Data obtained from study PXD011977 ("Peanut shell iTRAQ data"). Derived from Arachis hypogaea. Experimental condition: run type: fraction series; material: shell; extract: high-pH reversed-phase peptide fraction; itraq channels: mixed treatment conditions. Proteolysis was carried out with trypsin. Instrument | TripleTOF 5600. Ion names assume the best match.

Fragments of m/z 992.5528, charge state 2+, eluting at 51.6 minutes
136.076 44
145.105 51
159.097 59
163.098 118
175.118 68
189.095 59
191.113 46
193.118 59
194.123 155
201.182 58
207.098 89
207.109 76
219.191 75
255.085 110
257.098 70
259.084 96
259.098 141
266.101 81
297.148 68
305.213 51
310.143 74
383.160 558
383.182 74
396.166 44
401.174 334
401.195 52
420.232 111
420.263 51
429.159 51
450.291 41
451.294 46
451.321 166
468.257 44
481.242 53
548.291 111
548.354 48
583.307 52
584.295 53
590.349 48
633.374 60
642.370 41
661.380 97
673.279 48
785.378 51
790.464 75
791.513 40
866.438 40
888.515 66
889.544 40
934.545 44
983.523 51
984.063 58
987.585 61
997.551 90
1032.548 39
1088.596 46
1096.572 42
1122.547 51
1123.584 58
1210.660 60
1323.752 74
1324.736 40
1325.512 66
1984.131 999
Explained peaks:
420.232 b1
548.291 b2
661.380 b3
997.551 y9
1323.752 y12
175.118 y1
888.515 b5
987.585 b6
1210.660 y11
785.378 y7
305.213 cleaved tag
136.076 imm. Y
866.438 y8-H2O
Proposed sequence: [+304.2054]-DQILNVLVTYTASSR
Confidence: likely, 80%
Not ruled out: another sequence or form - unlikely, 20%
Observed mass: 1983.091 Da